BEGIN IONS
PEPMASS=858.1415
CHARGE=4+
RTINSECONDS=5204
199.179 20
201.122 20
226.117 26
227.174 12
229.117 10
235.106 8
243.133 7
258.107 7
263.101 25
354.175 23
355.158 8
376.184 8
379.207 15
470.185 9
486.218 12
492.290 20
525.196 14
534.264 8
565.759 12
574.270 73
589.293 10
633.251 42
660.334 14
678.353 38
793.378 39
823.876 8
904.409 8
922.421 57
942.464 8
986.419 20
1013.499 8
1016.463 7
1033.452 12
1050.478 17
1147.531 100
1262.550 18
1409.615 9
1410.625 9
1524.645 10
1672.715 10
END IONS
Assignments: 379.207: y3, 492.290: y4, 678.353: y6, 793.378: y7, 922.421: y8, 1050.478: y9, 1147.531: y10, 574.270: y10²⁺, 1262.550: y11, 1409.615: y12, 1524.645: y13, 229.117: b2, 486.218: b4, 633.251: b5, 986.419: b8, 904.409: y8-H2O, 1033.452: y9-NH3, 565.759: y10-NH3²⁺, 201.122: a2, 226.117: internal-PQ, 235.106: internal-FD-CO, 243.133: internal-IE, 258.107: internal-EQ, 263.101: internal-FD, 354.175: internal-PQQ, 355.158: internal-PQE, 376.184: internal-LFD, 470.185: internal-DPQE, 525.196: internal-FDFD, 589.293: internal-PTYVQ, 660.334: internal-PTYVQA, 1410.625: y12 M+1
Assignment: DIEQM[+15.9949]PQQPTYVQALFDFDPQEDGELGFR [near certain]
Mods: oxidation on M5
Calculated mass: 3428.5507 Da
Error: -4.0 ppm
Explained intensity: 90%
Backbone bonds with an ion: 14 of 28
From protein: Growth factor receptor-bound protein 2 (Grb2, Q60631)
Species: Mus musculus
Neutral mass: 3428.537 Da

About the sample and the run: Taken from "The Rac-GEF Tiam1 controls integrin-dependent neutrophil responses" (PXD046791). Taxon: Mus musculus. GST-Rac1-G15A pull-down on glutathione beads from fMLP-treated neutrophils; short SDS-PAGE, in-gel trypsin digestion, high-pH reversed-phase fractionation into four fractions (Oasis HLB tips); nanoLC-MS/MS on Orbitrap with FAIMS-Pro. Sample conditions: material: neutrophils; treatment: fMLP; bait GST-Rac1-G15A; extract: GST-Rac1-G15A pull-down, high-pH reversed-phase fractions. Digestion of the proteins employed trypsin. Data were collected with HCD fragmentation on Orbitrap Fusion Lumos.